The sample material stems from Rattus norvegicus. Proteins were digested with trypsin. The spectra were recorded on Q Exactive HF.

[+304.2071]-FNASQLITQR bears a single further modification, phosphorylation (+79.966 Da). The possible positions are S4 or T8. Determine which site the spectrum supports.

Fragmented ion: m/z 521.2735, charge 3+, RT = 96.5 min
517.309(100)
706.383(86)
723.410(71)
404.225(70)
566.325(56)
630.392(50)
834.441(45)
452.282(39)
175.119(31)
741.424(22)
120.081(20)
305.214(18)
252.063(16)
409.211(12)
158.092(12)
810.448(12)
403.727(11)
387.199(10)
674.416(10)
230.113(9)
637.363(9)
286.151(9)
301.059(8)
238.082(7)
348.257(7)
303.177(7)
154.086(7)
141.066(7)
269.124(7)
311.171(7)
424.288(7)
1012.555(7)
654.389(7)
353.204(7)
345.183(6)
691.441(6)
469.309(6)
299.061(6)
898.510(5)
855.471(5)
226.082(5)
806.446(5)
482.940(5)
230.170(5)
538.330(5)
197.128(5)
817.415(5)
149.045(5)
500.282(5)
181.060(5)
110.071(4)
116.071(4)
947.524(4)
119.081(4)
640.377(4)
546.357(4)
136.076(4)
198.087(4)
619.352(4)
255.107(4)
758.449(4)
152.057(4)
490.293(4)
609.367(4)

What is seen for y3 at 404.225, y4 at 517.309 and y5 at 630.392 fits S4 and does not fit T8. It sits on S4: [+304.2071]-FNAS[+79.9663]QLITQR.

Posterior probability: 99%
Explained peaks: 120.081 is immonium F, 158.092 is y1-NH3, 175.119 is y1, 230.113 is TQ internal, 286.151 is y2-NH3, 303.177 is y2, 305.214 is tag ion, 387.199 is y3-NH3, 404.225 is y3, 424.288 is a1, 452.282 is b1, 500.282 is y4-NH3, 517.309 is y4, 538.330 is a2, 566.325 is b2, 609.367 is a3, 619.352 is b3-H2O, 630.392 is y5, 637.363 is b3, 706.383 is b4-H3PO4, 741.424 is y6-NH3, 758.449 is y6, 834.441 is b5-H3PO4, 898.510 is y8-H3PO4, 947.524 is b6-H3PO4, 1012.555 is y9-H3PO4